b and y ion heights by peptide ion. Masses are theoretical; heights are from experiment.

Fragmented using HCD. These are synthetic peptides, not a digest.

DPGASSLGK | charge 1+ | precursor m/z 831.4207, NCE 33
147.1128 ... 2% y1
204.1343 ... 9% y2
213.0870 ... 4% b2
270.1085 ... 12% b3
317.2183 ... 11% y3
341.1456 ... 16% b4
404.2504 ... 15% y4
428.1776 ... 11% b5
491.2824 ... 21% y5
515.2096 ... 12% b6
562.3195 ... 6% y6
619.3409 ... 13% y7
628.2937 ... 13% b7
685.3151 ... 7% b8
716.3937 ... 100% y8

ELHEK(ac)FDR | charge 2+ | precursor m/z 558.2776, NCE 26
175.1190 ... 16% y1
243.1339 ... 2% b2
290.1459 ... 2% y2
380.1928 ... 12% b3
437.2143 ... 100% y3
493.7563 ... 15% y7++
509.2354 ... 4% b4
607.3198 ... 18% y4
679.3409 ... 2% b5
736.3624 ... 33% y5
873.4213 ... 13% y6
941.4363 ... 6% b7

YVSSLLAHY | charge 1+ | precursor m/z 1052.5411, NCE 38
182.0812 ... 3% y1
263.1390 ... 54% b2
319.1401 ... 100% y2
350.1711 ... 15% b3
390.1772 ... 23% y3
437.2031 ... 8% b4
503.2613 ... 7% y4
550.2871 ... 6% b5
616.3453 ... 2% y5
790.4094 ... 2% y7
889.4778 ... 2% y8

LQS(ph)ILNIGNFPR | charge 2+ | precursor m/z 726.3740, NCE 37
175.1190 ... 11% y1
242.1499 ... 42% b2
272.1717 ... 32% y2
409.1483 ... 13% b3
419.2401 ... 14% y3
522.2324 ... 1% b4
533.2831 ... 9% y4
590.3045 ... 100% y5
703.3886 ... 45% y6
749.3593 ... 1% b6
817.4315 ... 99% y7
930.5156 ... 98% y8
1043.5996 ... 31% y9
1210.5980 ... 5% y10

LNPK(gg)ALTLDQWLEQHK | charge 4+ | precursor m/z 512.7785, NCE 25
147.1128 ... 4% y1
228.1343 ... 39% b2
271.1401 ... 2% y4++
284.1717 ... 12% y2
319.6847 ... 2% b5++
327.6821 ... 1% y5++
376.2267 ... 3% b6++
412.2303 ... 6% y3
420.7218 ... 2% y6++
426.7505 ... 2% b7++
433.2227 ... 3% y10+++
470.9174 ... 2% y11+++
484.7511 ... 6% y7++
494.5964 ... 1% y12+++
541.2729 ... 14% y4
542.2645 ... 19% y8++
567.3250 ... 2% b4
575.3090 ... 3% y13+++
598.8066 ... 22% y9++
607.6600 ... 100% y14+++
638.3621 ... 7% b5
645.6743 ... 11% y15+++
649.3304 ... 58% y10++
654.3569 ... 18% y5
697.8750 ... 1% b11++
705.8724 ... 16% y11++
741.3910 ... 23% y12++
751.4461 ... 2% b6
840.4363 ... 8% y6
852.4938 ... 1% b7
968.4948 ... 3% y7
1083.5217 ... 5% y8
1196.6058 ... 1% y9

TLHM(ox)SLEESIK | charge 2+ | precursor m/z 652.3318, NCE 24
147.1128 ... 5% y1
215.1390 ... 3% b2
260.1969 ... 1% y2
347.2289 ... 4% y3
352.1979 ... 13% b3
476.2715 ... 4% y4
499.2333 ... 5% b4
545.2659 ... 100% y9++
586.2654 ... 1% b5
601.8079 ... 5% y10++
605.3141 ... 2% y5
699.3494 ... 2% b6
718.3981 ... 2% y6
805.4302 ... 9% y7
828.3920 ... 3% b7
952.4656 ... 13% y8
957.4346 ... 3% b8
1044.4667 ... 2% b9
1089.5245 ... 6% y9
1157.5507 ... 2% b10

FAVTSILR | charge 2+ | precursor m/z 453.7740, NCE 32
219.1128 ... 31% b2
288.2030 ... 2% y2
401.2871 ... 3% y3
488.3191 ... 6% y4
589.3668 ... 14% y5
688.4352 ... 100% y6
759.4723 ... 35% y7

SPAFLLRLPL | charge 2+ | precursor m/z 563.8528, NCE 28
185.0921 ... 41% b2
229.1547 ... 63% y2
256.1292 ... 56% b3
342.2387 ... 9% y3
362.7576 ... 2% y6++
393.2371 ... 13% b7++
403.1976 ... 28% b4
436.2918 ... 4% y7++
449.7791 ... 7% b8++
471.8104 ... 2% y8++
498.3398 ... 28% y4
516.2817 ... 17% b5
520.3368 ... 42% y9++
611.4239 ... 77% y5
629.3657 ... 5% b6
724.5080 ... 100% y6
785.4669 ... 23% b7
871.5764 ... 95% y7
898.5509 ... 54% b8
942.6135 ... 76% y8
1039.6663 ... 2% y9

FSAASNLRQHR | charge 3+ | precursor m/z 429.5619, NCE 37
175.1190 ... 66% y1
235.1077 ... 9% b2
312.1779 ... 11% y2
355.2144 ... 4% y5++
412.2359 ... 3% y6++
440.2365 ... 15% y3
455.7519 ... 10% y7++
491.2705 ... 26% y8++
526.7891 ... 63% y9++
570.3051 ... 100% y10++

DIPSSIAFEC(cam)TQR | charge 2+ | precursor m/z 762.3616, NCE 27
175.1190 ... 2% y1
229.1183 ... 3% b2
303.1775 ... 1% y2
404.2252 ... 2% y3
500.2351 ... 1% b5
564.2559 ... 6% y4
648.3061 ... 100% y11++
684.3563 ... 1% b7
693.2985 ... 10% y5
840.3669 ... 22% y6
911.4040 ... 34% y7
1024.4880 ... 7% y8
1111.5200 ... 9% y9
1198.5521 ... 6% y10
1295.6049 ... 10% y11

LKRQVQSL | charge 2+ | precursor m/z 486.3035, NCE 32
132.1019 ... 39% y1
219.1339 ... 72% y2
242.1863 ... 4% b2
263.6766 ... 6% b4++
313.2108 ... 12% b5++
347.1925 ... 9% y3
377.2401 ... 25% b6++
398.2874 ... 6% b3
420.7561 ... 49% b7++
429.7614 ... 57% y7++
526.3460 ... 21% b4
625.4144 ... 52% b5
730.4206 ... 56% y6
753.4730 ... 100% b6
840.5050 ... 14% b7
858.5156 ... 29% y7

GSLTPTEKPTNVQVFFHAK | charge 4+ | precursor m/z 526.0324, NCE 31
145.0608 ... 29% b2
147.1128 ... 9% y1
218.1499 ... 18% y2
251.6423 ... 1% y4++
258.1448 ... 15% b3
325.1765 ... 11% y5++
355.2088 ... 36% y3
359.1925 ... 42% b4
374.7107 ... 6% y6++
438.7400 ... 4% y7++
456.2453 ... 20% b5
488.2742 ... 5% y8++
502.2773 ... 43% y4
545.2957 ... 1% y9++
549.2947 ... 8% y14+++
557.2930 ... 5% b6
563.7906 ... 3% b11++
581.6457 ... 59% y15+++
595.8195 ... 4% y10++
613.3248 ... 6% b12++
615.3282 ... 16% y16+++
644.3458 ... 16% y11++
649.3456 ... 100% y5
652.3389 ... 4% b18+++
708.3933 ... 13% y12++
748.4141 ... 96% y6
772.9146 ... 8% y13++
814.4305 ... 4% b8
823.4385 ... 28% y14++
871.9648 ... 30% y15++
876.4727 ... 42% y7
922.4887 ... 2% y16++
975.5411 ... 7% y8
1089.5840 ... 3% y9
1287.6844 ... 19% y11